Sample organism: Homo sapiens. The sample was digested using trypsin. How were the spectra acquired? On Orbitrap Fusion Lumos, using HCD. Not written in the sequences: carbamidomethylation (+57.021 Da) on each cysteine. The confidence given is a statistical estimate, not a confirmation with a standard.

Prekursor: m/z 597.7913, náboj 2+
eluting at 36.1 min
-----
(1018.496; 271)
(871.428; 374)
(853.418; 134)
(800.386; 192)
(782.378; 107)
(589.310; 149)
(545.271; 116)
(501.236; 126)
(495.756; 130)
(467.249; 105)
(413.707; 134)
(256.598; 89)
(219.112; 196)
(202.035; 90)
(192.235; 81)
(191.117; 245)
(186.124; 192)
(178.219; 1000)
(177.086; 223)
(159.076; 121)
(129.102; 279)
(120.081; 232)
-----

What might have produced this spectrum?
GKEDAGK(gg)AFAS (0.99)

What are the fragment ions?
120.081 is immonium F | 159.076 is y(2)-H2O | 177.086 is y(2) | 186.124 is b(2) | 191.117 is AF-CO internal | 219.112 is AF internal | 501.236 is b(5) | 545.271 is b(10) 2+ | 782.378 is b(7)-H2O | 800.386 is b(7) | 853.418 is b(8)-H2O | 871.428 is b(8) | 1018.496 is b(9)